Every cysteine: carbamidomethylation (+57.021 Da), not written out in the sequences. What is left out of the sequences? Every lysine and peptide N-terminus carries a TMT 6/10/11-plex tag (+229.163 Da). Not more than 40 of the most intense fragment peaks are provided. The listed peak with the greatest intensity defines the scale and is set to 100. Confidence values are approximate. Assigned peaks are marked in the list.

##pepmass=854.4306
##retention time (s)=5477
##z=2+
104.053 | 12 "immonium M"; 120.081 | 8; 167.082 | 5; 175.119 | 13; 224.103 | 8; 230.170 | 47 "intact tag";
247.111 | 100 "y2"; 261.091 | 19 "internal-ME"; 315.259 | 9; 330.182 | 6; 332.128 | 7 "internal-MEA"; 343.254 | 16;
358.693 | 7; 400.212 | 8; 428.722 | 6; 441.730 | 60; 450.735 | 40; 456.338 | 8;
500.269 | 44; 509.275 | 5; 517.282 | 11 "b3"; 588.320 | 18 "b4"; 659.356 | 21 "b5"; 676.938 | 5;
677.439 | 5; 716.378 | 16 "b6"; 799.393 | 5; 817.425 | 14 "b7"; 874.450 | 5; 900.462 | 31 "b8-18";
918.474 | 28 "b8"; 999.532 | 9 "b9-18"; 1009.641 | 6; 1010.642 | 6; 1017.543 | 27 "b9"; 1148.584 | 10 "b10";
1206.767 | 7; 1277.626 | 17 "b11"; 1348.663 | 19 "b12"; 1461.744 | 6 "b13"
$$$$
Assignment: GTEAAGTTVMEAIPM
Reliability: 0.99
Modified residues: only the fixed ones | Precursor mass error: +2.6 ppm | Cleavages seen: 11 of 14 | Protein: Serpin domain-containing protein (SERPINA4, A0ABI7Y024) | Observed mass: 1706.847 Da | Termini: one end was not made by the enzyme

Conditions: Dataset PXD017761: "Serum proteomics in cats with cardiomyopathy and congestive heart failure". The sample was sourced from Felis catus. The sample: material: serum. Enzyme: trypsin. Tandem mass spectra were obtained on Q Exactive.